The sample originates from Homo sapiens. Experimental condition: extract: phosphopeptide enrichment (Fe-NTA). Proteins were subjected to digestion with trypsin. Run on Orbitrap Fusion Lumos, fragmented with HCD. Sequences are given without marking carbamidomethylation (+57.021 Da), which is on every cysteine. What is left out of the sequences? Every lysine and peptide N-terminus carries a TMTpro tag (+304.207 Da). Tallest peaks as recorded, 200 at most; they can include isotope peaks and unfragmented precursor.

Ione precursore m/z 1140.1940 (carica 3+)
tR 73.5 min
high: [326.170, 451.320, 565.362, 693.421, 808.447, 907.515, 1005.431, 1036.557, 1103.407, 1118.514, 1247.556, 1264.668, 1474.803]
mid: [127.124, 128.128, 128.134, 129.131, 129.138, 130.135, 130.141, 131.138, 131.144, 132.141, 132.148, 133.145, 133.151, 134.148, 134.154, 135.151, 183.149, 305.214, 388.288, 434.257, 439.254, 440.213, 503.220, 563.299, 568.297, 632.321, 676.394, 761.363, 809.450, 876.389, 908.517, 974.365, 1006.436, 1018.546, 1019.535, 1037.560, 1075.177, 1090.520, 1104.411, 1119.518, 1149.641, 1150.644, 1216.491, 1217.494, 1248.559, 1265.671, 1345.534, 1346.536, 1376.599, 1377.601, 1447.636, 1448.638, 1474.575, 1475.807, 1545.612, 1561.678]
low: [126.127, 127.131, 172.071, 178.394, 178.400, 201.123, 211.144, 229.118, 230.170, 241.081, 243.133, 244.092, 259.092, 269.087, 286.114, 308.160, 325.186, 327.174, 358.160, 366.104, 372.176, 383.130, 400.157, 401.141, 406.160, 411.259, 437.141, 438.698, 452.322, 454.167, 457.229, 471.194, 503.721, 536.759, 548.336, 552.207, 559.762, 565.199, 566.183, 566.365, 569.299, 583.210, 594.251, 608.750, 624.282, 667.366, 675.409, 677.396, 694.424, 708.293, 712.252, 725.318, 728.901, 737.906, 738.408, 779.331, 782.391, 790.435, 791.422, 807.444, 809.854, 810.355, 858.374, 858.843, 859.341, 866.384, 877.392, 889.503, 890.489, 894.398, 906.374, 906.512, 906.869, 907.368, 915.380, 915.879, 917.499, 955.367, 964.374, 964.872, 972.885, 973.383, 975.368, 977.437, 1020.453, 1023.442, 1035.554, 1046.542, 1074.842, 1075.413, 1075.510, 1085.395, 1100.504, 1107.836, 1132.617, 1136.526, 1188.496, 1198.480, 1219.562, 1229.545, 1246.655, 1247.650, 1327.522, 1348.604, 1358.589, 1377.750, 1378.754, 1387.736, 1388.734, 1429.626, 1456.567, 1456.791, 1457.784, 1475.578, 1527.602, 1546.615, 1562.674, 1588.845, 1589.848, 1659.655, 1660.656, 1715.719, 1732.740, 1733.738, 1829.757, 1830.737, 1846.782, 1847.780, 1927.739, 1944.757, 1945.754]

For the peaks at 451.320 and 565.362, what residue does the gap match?
Observed 114.042, residue mass 114.043, matched to asparagine (N).

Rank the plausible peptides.
1. EES[Phospho]EDELEEANGNNPIDIEVDQNK, 0.99

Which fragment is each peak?
1036.557 → y6
808.447 → y4
907.515 → y5
1264.668 → y8
1103.407 → b6
326.170 → int PID
565.362 → y2
693.421 → y3
1005.431 → b6-H3PO4
1474.803 → y10
1118.514 → b7-H3PO4
1247.556 → b8-H3PO4
451.320 → y1
1216.491 → b7
1149.641 → y7
1345.534 → b8
1376.599 → b9-H3PO4
1474.575 → b9
876.389 → b5-H3PO4
974.365 → b5
1037.560 → y6 iso1
676.394 → y3-NH3
1447.636 → b10-H3PO4
183.149 → int PI-CO
1475.807 → y10 iso1
1265.671 → y8 iso1
1545.612 → b10
1018.546 → y6-H2O
761.363 → b4-H3PO4
434.257 → b1
130.135 → tag reporter
128.134 → tag reporter
809.450 → y4 iso1
908.517 → y5 iso1
135.151 → tag reporter
1104.411 → b6 iso1
129.138 → tag reporter
131.138 → tag reporter
568.297 → int PIDIE
130.141 → tag reporter
1248.559 → b8-H3PO4 iso1
632.321 → b3-H3PO4
132.141 → tag reporter
127.124 → tag reporter
132.148 → tag reporter
129.131 → tag reporter
305.214 → tag ion
563.299 → b2
1346.536 → b8 iso1
133.151 → tag reporter
1119.518 → b7-H3PO4 iso1
131.144 → tag reporter
1150.644 → y7 iso1
134.148 → tag reporter
1377.601 → b9-H3PO4 iso1
1006.436 → b6-H3PO4 iso1
133.145 → tag reporter
1019.535 → y6-NH3
1561.678 → b11-H3PO4
128.128 → tag reporter
440.213 → int NPID
1448.638 → b10-H3PO4 iso1
134.154 → tag reporter
439.254 → int PIDI
1217.494 → b7 iso1
737.906 → y10++
1475.578 → b9 iso1
126.127 → tag reporter
1246.655 → y8-H2O
127.131 → tag reporter
1377.750 → y9
358.160 → int DEL
243.133 → int EL
1846.782 → b14-H3PO4
791.422 → y4-NH3
211.144 → int PI
1188.496 → a7
259.092 → int EE
1659.655 → b11
1247.650 → y8-H2O iso1
1847.780 → b14-H3PO4 iso1
1562.674 → b11-H3PO4 iso1
1546.615 → b10 iso1
1732.740 → b13-H3PO4
201.123 → int ID-CO
1457.784 → y10-NH3
229.118 → int ID
400.157 → int NGNN
694.424 → y3 iso1
890.489 → y5-NH3
286.114 → int NGN
1456.791 → y10-H2O
975.368 → b5 iso1
1588.845 → y11
566.365 → y2 iso1
327.174 → int PID iso1
877.392 → b5-H3PO4 iso1
1198.480 → b7-H2O
1527.602 → b10-H2O
1660.656 → b11 iso1
667.366 → int PIDIEV
1733.738 → b13-H3PO4 iso1
325.186 → int NPI
738.408 → y10++ iso1
1075.413 → a6
1944.757 → b14
548.336 → y2-NH3
675.409 → y3-H2O
1378.754 → y9 iso1
172.071 → int NG
1927.739 → b14-NH3
790.435 → y4-H2O
1327.522 → b8-H2O
1945.754 → b14 iso1
677.396 → y3-NH3 iso1
372.176 → int ELE
1132.617 → y7-NH3
1085.395 → b6-H2O
1589.848 → y11 iso1
569.299 → int PIDIE iso1
889.503 → y5-H2O
1456.567 → b9-H2O
728.901 → y10-H2O++
241.081 → int EE-H2O
244.092 → int DQ
457.229 → int DIEV
452.322 → y1 iso1